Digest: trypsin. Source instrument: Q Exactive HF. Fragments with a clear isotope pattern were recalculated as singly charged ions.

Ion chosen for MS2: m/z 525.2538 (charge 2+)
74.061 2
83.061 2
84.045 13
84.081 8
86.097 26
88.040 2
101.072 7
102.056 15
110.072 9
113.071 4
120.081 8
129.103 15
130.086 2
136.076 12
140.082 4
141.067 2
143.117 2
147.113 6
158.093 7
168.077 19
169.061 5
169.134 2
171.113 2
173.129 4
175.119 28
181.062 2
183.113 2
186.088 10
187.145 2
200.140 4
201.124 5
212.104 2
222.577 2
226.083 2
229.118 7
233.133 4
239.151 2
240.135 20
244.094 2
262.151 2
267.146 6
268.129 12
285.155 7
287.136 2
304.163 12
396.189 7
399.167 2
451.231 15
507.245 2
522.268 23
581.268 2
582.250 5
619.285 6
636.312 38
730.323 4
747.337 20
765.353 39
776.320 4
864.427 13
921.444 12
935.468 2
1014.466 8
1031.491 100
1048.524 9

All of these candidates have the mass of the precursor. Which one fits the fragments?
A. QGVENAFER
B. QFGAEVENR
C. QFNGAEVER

Option: A; peptide: QGVENAFER. Tally of matched b and y ions: 10 for A, 2 for B and 3 for C.

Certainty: near certain
Annotation: 84.045 = immonium E-H2O, 101.072 = a1, 102.056 = immonium E, 120.081 = immonium F, 158.093 = a2, 168.077 = b2-H2O, 169.061 = b2-NH3, 175.119 = y1, 186.088 = b2, 201.124 = int. VE-CO, 226.083 = int. EN-H2O, 229.118 = int. VE, 244.094 = int. EN, 267.146 = b3-H2O, 268.129 = b3-NH3, 285.155 = b3, 287.136 = y2-NH3, 304.163 = y2, 396.189 = b4-H2O, 451.231 = y3, 522.268 = y4, 581.268 = b6-H2O, 582.250 = b6-NH3, 619.285 = y5-NH3, 636.312 = y5, 747.337 = y6-H2O, 765.353 = y6, 864.427 = y7, 921.444 = y8